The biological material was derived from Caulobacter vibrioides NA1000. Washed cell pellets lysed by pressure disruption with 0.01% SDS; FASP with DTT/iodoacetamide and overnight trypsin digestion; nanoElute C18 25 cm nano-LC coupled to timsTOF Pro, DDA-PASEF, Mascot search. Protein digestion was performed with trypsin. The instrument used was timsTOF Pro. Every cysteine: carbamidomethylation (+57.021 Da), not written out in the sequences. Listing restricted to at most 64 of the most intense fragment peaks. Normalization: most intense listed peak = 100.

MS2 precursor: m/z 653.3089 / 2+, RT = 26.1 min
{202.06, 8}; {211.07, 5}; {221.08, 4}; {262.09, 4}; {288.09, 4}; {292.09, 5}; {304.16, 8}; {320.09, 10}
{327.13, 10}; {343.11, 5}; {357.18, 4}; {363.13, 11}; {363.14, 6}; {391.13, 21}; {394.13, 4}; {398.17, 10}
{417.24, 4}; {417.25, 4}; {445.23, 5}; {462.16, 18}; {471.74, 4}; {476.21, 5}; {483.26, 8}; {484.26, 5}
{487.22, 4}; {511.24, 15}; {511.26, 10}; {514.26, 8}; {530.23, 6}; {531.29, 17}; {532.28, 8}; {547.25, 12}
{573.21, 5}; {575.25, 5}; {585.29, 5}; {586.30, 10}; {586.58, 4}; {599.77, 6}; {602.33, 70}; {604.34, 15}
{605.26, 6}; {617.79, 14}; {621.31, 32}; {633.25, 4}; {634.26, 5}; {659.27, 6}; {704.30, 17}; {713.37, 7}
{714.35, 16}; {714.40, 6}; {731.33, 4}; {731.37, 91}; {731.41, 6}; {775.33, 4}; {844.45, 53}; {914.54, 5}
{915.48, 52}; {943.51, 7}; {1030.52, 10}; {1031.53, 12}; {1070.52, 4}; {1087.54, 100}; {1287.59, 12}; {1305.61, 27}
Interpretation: AM[Oxidation]GDALEANIER
Match probability: 99%
Modifications: oxidation on M2; Chemical formula: C52H88N16O21S; Calculated mass: 1304.6031 Da; Mass error: +0.1 ppm; Cleavages seen: 10 of 11; From protein: Bifunctional protein PutA (putA, A0A0H3C5Q1)
Annotation: {"1087.54": "y10", "731.37": "y6", "602.33": "y5", "844.45": "y7", "915.48": "y8", "621.31": "parent-64^2", "1305.61": "parent", "391.13": "b4", "462.16": "b5", "531.29": "y4", "704.30": "b7", "714.35": "y6-17", "617.79": "y11^2", "547.25": "a6", "398.17": "b5-64", "1030.52": "y9", "327.13": "b4-64", "304.16": "y2", "514.26": "y4-17", "713.37": "y6-18", "363.14": "a4", "585.29": "y5-17", "575.25": "b6", "775.33": "b8", "357.18": "y6-18^2", "417.24": "y3", "1070.52": "y10-17"}